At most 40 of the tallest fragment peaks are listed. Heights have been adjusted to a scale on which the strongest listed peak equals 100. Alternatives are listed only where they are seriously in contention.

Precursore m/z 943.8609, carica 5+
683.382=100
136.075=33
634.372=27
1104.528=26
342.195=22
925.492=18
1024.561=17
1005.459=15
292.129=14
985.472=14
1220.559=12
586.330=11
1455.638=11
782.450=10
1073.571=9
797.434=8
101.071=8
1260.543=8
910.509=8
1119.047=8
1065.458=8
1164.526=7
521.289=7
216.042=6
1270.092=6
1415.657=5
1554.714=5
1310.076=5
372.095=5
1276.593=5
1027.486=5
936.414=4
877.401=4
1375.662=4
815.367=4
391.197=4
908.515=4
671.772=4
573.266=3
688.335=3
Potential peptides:
#1 [+304.2071]-DTIYQVPPSY[+79.9663]QNQGIYQVPTGHGTQEQEVYQVPPSVQR (0.35)
#2 [+304.2071]-DTIYQVPPSYQNQGIY[+79.9663]QVPTGHGTQEQEVYQVPPSVQR (0.30)
#3 [+304.2071]-DTIY[+79.9663]QVPPSYQNQGIYQVPTGHGTQEQEVYQVPPSVQR (0.15)
#4 [+304.2071]-DTIYQVPPS[+79.9663]YQNQGIYQVPTGHGTQEQEVYQVPPSVQR (0.05)
The fragments leave the site open.
Source protein: Enhancer of filamentation 1 (NEDD9, Q14511)
Precursor neutral mass: 4714.268 Da
Annotated peaks for the leading candidate:
imm Q 101.071
imm Y 136.075
imm Y(ph) 216.042
int(YQ) 292.129
y6 2+ 342.195
int(Y[+79.9663]Q) 372.095
int(YQV) 391.197
b2 521.289
y5 586.330
b3 634.372
y6 683.382
y7 782.450
b4 797.434
y8 910.509
b5 925.492
b6 1024.561
y9 1073.571
y20 2+ 1119.047

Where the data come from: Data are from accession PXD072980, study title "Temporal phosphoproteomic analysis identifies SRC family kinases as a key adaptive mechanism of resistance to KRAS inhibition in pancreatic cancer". This one is from Homo sapiens. Conditions of this sample: strain: SU.86.86; material: pancreatic cancer cells. Enzyme: trypsin. Fragmentation by HCD; spectra measured on Orbitrap Exploris 480.